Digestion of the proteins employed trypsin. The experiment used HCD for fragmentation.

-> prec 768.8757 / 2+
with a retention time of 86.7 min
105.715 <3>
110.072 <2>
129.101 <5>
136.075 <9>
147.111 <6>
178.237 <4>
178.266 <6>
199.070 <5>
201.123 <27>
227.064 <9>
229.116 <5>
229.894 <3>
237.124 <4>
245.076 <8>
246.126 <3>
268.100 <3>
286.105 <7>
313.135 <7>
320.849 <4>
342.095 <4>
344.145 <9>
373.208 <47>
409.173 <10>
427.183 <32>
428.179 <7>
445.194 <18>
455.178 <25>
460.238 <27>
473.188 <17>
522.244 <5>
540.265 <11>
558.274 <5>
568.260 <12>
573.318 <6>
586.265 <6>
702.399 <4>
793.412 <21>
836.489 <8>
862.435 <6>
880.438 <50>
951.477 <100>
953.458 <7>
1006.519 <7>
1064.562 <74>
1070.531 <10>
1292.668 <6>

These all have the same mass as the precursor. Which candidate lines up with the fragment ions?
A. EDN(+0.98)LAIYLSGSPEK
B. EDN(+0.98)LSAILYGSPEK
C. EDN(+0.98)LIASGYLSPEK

(C)
Matched ions (b and y): 8 for A, 8 for B and 12 for C.

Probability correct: 99%
Matched peaks: 129.101 = y1-H2O; 136.075 = imm Y; 147.111 = y1; 201.123 = LS internal; 227.064 = b2-H2O; 229.116 = N(+0.98)L internal; 245.076 = b2; 342.095 = b3-H2O; 344.145 = DN(+0.98)L internal; 373.208 = y3; 445.194 = a4; 455.178 = b4-H2O; 460.238 = y4; 473.188 = b4; 558.274 = a5; 568.260 = b5-H2O; 573.318 = y5; 586.265 = b5; 793.412 = y7; 862.435 = y8-H2O; 880.438 = y8; 951.477 = y9; 1064.562 = y10; 1292.668 = y12